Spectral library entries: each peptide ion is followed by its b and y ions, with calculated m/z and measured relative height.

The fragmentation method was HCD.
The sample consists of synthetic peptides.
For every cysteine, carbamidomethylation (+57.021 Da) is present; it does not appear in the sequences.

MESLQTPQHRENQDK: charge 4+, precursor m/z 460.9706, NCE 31
147.113 17 y1
261.090 14 b2
262.140 4 y2
348.122 6 b3
384.523 11 y9+++
395.196 5 y6++
418.206 2 y10+++
463.726 12 y7++
498.587 2 y12+++
504.241 4 y4
527.755 9 y8++
570.612 2 y14+++
576.281 100 y9++
589.265 4 b5
604.796 9 b10++
626.805 48 y10++
633.284 4 y5
690.313 2 b6
690.834 20 y11++
747.376 6 y12++
789.385 3 y6
790.892 2 y13++
926.444 6 y7
1054.502 2 y8
1151.555 4 y9

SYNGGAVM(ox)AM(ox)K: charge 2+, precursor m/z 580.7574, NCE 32
147.113 16 y1
251.103 79 b2
294.148 17 y2
306.148 3 y5++
341.667 4 y6++
365.146 7 b3
365.185 32 y3
370.177 2 y7++
398.688 6 y8++
422.167 7 b4
455.710 8 y9++
512.221 54 y4
537.241 3 y10++
550.226 2 b6
611.289 53 y5
649.294 2 b7
682.326 27 y6
739.348 44 y7
796.369 94 y8
910.412 100 y9

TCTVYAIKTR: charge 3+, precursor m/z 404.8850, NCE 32
175.119 40 y1
259.176 8 y4++
262.086 24 b2
276.167 18 y2
294.695 14 y5++
376.227 50 y6++
425.761 14 y7++
476.285 29 y8++
517.346 36 y4
556.300 16 y9++
588.383 53 y5
751.446 100 y6
850.515 12 y7

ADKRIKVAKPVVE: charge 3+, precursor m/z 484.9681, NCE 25
148.060 82 y1
187.071 8 b2
247.129 47 y2
292.679 1 b5++
356.727 50 b6++
371.229 5 y7++
406.261 32 b7++
435.276 3 y8++
441.780 9 b8++
443.250 15 y4
471.267 3 b4
491.818 1 y9++
505.827 18 b9++
554.353 4 b10++
569.869 4 y10++
571.345 5 y5
584.352 2 b5
603.888 85 b11++
633.916 18 y11++
642.382 19 y6
653.422 100 b12++
691.430 8 y12++
712.446 6 b6
741.451 15 y7
811.515 1 b7
882.552 2 b8
1010.647 2 b9

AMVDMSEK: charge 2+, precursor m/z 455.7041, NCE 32
147.113 77 y1
203.085 95 b2
276.155 65 y2
363.187 82 y3
494.228 81 y4
609.255 80 y5
708.323 100 y6

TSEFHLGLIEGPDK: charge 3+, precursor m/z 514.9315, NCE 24
147.113 4 y1
180.100 1 y3++
189.087 38 b2
208.611 1 y4++
262.140 1 y2
273.132 1 y5++
301.632 3 b5++
318.130 2 b3
329.674 9 y6++
358.174 4 b6++
359.193 4 y3
386.216 1 y7++
386.685 3 b7++
414.727 1 y8++
416.214 29 y4
443.227 6 b8++
465.198 1 b4
471.269 4 y9++
499.769 4 b9++
539.798 19 y10++
545.257 36 y5
564.290 3 b10++
592.801 1 b11++
602.257 6 b5
613.332 28 y11++
658.341 15 y6
677.854 86 y12++
698.841 1 b13++
715.341 1 b6
721.370 100 y13++
771.425 4 y7
772.362 4 b7
828.446 19 y8
885.446 13 b8
941.530 8 y9
998.531 2 b9
1078.589 1 y10
1127.573 1 b10
1184.595 1 b11
1225.658 1 y11